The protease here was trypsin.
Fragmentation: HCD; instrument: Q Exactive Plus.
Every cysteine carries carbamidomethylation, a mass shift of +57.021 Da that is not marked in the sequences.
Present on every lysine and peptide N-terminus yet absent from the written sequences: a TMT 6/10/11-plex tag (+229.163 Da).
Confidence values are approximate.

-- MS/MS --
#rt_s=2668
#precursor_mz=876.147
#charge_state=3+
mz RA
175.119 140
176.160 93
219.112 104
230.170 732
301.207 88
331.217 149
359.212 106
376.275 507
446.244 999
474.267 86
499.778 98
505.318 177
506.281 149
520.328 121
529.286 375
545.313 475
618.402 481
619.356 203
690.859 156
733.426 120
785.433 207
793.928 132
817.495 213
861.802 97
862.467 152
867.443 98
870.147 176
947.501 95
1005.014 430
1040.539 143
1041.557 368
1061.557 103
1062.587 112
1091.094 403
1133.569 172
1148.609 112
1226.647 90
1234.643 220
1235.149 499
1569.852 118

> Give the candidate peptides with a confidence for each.
TDVPMQRPPELASLEDIEK [confident]

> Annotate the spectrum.
b2 446.244, cleaved tag 230.170, y1 376.275, y3 618.402, b3 545.313, b16^2 1005.014, y17^2 1091.094, b7^2 529.286, y16^2 1041.557, b9-NH3 1234.643, y12^2 785.433, y2 505.318, prec-H2O^3 870.147, b10^2 690.859, y5 862.467, b1 331.217, b7-NH3 1040.539, y4 733.426, y12 1569.852, y18^2 1148.609, y7 1062.587, b17^2 1061.557, b15^2 947.501

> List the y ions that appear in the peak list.
y1, y2, y3, y4, y5, y7, y12, y16, y17 and y18.

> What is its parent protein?
GAF domain-containing protein (DQK91_03645, A0A6P1ZNC3), residues 446 to 464.

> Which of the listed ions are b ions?
b1, b2, b3, b7, b10, b15, b16 and b17.